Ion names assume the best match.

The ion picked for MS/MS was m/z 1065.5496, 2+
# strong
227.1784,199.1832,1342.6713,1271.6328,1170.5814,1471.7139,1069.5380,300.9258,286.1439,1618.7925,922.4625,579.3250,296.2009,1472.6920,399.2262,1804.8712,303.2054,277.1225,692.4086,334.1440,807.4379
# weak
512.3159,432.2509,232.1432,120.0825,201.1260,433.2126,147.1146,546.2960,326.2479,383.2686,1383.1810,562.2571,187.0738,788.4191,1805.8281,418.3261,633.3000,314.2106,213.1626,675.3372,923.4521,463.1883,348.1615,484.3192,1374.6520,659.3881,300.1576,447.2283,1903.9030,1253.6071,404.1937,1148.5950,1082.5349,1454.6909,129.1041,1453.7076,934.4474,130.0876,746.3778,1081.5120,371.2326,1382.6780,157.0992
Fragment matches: 147.1146 y_1 +K, 303.2054 y_3 +GV, 432.2509 y_4 +E, 579.3250 y_5 +F, 692.4086 y_6 +L, 807.4379 y_7 +D, 922.4625 y_8 +D, 1069.5380 y_9 +F, 1170.5814 y_10 +T, 1271.6328 y_11 +T, 1342.6713 y_12 +A, 1471.7139 y_13 +E, 1618.7925 y_14 +F, 1804.8712 y_16 +GE, 1903.9030 y_17 +V, 227.1784 b_2 +II, 326.2479 b_3 +V, 383.2686 b_4 +G, 512.3159 b_5 +E, 659.3881 b_6 +F, 788.4191 b_7 +E, 129.1041 y_1-H2O, 130.0876 y_1-NH3, 1253.6071 y_11-H2O, 1453.7076 y_13-H2O, 1454.6909 y_13-NH3, 199.1832 a_2, 484.3192 a_5, 157.0992 int(VG), 187.0738 int(GE), 213.1626 int(IV), 277.1225 int(EF), 286.1439 int(VGE), 334.1440 int(GEF), 348.1615 int(FEA), 399.2262 int(IVGE), 433.2126 int(VGEF), 447.2283 int(LFEG), 463.1883 int(GEFE), 120.0825 imm(F)
Best hit: IIVGEFEATTFDDLFEGVK 99%
Chemical formula: C99H148N20O32
Calculated monoisotopic mass: 2129.0569 Da
Cleavages seen: 16 of 18
Measured neutral mass: 2129.085 Da
Stretches of unproven order: G17-V18

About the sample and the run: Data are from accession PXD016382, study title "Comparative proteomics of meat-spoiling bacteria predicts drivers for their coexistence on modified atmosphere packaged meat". Conditions of this sample: material: bacterial cells; medium: meat simulation medium; time: exponential growth phase. The sample was digested using trypsin. Fragment spectra were generated by HCD and measured on Q Exactive HF-X.